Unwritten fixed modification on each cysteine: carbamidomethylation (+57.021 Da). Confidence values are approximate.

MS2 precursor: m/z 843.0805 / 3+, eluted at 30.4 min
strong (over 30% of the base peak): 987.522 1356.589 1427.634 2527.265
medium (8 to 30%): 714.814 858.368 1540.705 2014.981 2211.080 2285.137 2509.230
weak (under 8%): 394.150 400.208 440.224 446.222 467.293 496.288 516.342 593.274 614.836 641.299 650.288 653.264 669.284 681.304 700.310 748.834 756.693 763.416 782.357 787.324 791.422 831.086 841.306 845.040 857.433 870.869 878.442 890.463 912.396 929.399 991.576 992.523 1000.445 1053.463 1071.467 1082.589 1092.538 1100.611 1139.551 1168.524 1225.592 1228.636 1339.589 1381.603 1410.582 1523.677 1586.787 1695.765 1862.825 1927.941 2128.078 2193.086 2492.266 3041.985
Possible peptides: {"PYPNDEAAAAANNGAIPPDLSLM[+15.9949]AK": "high", "PYPNDEAAAAANNGAIPP[+15.9949]DLSLMAK": "very low"}
Modified residues: oxidation on M23
Chemical formula: C109H171N29O38S
Calculated mass: 2526.2061 Da
Explained intensity: 60%
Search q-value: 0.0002
Peak assignments for the first candidate: 614.836 -> y12^2+; 787.324 -> b7; 858.368 -> b8; 890.463 -> y8; 929.399 -> b9; 987.522 -> y9; 1000.445 -> b10; 1053.463 -> b11-H2O; 1071.467 -> b11; 1082.589 -> y10-H2O; 1100.611 -> y10; 1356.589 -> b14; 1410.582 -> b15-NH3; 1427.634 -> b15; 1523.677 -> b16-NH3; 1540.705 -> b16

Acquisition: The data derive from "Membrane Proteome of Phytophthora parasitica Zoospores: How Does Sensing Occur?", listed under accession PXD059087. Sample source (organism): Phytophthora nicotianae. Flagella and cell bodies separated, membrane proteins enriched (Mem-PER kit), SDS-PAGE gel bands trypsin-digested, C18 desalted; nanoElute C18 Aurora column, timsTOF Pro, positive DDA-PASEF, PEAKS label-free quantification. The sample: material: zoospore flagella membrane fraction; time: zoospore stage; medium: V8 liquid medium, then 2% water agar for 7 days, zoospores released in water; extract: membrane-enriched (Mem-PER), SDS-PAGE gel band in-gel tryptic digest. The sample was digested using trypsin. Tandem mass spectra were obtained on timsTOF Pro.